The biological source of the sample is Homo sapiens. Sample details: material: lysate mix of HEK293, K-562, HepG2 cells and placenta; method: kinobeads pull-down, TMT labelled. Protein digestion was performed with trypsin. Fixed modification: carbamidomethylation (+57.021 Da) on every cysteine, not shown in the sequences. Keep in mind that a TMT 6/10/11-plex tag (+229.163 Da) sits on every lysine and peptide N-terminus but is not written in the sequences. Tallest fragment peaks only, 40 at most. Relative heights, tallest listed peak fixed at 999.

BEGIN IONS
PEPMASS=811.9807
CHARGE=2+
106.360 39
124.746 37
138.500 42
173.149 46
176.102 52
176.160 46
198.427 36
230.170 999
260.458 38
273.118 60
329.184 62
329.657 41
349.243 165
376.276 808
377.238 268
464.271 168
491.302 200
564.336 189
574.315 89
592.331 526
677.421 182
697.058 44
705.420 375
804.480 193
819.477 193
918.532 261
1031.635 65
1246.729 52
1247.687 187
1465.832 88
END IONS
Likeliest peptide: FSQIVNTLDK
P(correct): 99%
Calculated monoisotopic mass: 1621.9445 Da; Intensity explained: 90%; Bonds covered: 8 of 9; From protein: Ephrin type-B receptor 3 (EPHB3, P54753); Position in protein: 885-894; Observed mass: 1621.947 Da; Order not fixed by the main ion series: T7-L8
Explained peaks: intact tag (230.170); y1 (376.276); b3 (592.331); b4 (705.420); b1 (377.238); b6 (918.532); y2 (491.302); b5 (804.480); y5 (819.477); a3 (564.336); b9 (1247.687); a4 (677.421); b2 (464.271); a1 (349.243); b3-H2O (574.315); y7 (1031.635); int. SQI (329.184); y9 (1246.729)